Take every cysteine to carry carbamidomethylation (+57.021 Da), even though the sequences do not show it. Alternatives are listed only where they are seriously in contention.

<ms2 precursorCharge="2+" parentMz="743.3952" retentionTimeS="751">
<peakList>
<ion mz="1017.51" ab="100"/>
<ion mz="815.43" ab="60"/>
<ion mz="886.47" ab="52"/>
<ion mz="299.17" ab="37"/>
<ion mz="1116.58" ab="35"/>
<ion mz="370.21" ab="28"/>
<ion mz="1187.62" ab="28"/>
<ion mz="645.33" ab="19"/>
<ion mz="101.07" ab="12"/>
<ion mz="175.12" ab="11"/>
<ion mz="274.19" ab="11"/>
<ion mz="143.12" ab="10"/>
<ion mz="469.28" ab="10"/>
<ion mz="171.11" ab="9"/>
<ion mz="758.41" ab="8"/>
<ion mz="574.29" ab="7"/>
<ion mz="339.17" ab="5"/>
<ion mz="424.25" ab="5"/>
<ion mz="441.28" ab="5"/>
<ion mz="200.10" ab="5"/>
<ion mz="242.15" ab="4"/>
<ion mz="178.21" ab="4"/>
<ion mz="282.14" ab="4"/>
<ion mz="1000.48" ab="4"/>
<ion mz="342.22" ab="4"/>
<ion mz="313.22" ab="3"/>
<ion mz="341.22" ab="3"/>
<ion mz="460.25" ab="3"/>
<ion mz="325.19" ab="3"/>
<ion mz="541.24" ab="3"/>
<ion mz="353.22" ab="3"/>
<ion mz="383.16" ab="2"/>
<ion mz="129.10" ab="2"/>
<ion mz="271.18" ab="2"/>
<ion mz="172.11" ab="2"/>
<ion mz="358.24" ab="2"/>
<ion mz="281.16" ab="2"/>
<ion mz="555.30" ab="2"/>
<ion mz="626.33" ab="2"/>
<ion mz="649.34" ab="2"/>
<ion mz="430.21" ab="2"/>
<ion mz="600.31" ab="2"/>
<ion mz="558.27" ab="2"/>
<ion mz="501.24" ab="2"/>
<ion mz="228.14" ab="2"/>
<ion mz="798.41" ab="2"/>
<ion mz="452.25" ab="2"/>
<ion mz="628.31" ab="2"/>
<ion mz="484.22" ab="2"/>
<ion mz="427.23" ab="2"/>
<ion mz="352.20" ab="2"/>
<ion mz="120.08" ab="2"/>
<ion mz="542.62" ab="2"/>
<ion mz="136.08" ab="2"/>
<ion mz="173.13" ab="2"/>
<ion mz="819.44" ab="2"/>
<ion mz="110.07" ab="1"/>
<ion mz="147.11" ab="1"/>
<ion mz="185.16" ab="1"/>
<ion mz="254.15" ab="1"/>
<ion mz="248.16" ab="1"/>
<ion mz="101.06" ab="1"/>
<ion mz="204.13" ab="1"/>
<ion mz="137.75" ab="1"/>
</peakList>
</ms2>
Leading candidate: GLQAVMAGLANGEVR (99%)
Modified residues: none
Theoretical neutral mass: 1484.7769 Da
Mass error: -0.7 ppm
Matched intensity: 87%
Cleavages seen: 12 of 14
Order not shown by the fragments: G1-L2, G12-E13
Identified fragments: immonium Q = 101.07, a2 = 143.12, b2 = 171.11, internal QA-28 = 172.11, y1 = 175.12, internal QA = 200.10, internal LQ = 242.15, a3 = 271.18, y2 = 274.19, b3-18 = 281.16, b3-17 = 282.14, b3 = 299.17, b4-18 = 352.20, b4 = 370.21, internal QAVM = 430.21, a5 = 441.28, b5-17 = 452.25, y4 = 460.25, b5 = 469.28, y5 = 574.29, b6 = 600.31, y6-17 = 628.31, y6 = 645.33, y13-18^2+ = 649.34, y7 = 758.41, y8-17 = 798.41, y8 = 815.43, y9 = 886.47, y10-17 = 1000.48, y10 = 1017.51, y11 = 1116.58, y12 = 1187.62

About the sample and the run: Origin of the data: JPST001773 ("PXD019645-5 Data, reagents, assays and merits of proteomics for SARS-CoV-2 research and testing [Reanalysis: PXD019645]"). The digestion used trypsin. Acquired on Orbitrap Fusion Lumos.